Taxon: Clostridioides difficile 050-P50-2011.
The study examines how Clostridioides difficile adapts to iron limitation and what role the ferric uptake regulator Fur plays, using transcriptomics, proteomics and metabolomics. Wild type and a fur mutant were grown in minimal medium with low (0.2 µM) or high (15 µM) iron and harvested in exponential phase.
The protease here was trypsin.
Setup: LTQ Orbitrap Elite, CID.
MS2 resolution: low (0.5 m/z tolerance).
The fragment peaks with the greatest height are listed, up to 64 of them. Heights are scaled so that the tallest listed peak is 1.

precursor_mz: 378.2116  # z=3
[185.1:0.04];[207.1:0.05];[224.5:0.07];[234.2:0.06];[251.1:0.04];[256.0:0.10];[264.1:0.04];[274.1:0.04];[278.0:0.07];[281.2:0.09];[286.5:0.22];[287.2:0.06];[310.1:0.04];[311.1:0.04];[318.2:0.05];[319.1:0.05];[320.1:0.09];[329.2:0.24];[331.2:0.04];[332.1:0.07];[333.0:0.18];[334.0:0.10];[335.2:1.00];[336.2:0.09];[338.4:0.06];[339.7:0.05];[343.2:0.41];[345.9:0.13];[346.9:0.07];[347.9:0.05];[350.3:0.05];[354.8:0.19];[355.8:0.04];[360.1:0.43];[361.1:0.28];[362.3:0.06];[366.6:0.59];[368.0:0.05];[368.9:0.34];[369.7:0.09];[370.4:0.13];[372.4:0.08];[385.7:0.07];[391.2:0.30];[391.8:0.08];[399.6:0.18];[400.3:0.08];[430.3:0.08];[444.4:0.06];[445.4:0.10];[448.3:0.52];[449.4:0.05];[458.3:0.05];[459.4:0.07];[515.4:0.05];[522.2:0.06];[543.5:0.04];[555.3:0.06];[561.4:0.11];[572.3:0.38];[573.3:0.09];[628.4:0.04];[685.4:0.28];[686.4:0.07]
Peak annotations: 234.2 y2 | 281.2 y5 2+ | 286.5 b5 2+ | 318.2 y3-NH3 | 329.2 y6-H2O 2+ | 331.2 a3 | 335.2 y3 | 343.2 b6 2+ | 399.6 b7 2+ | 430.3 y4-H2O or a4 | 445.4 y8 2+ | 448.3 y4 | 449.4 y4 iso1 | 458.3 b4 | 561.4 y5 | 572.3 b5 | 573.3 b5 iso1 | 685.4 b6 | 686.4 b6 iso1
First choice: DKDVNLLTSK
Confidence: almost certain, 99%
Error: -0.5 ppm; Share of listed intensity explained: 46%; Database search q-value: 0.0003; Protein match: Protein DltD (dltD, A0A9P3YS50); Organism: Clostridioides difficile; Stretches of unproven order: D1-K2, D3-V4, S9-K10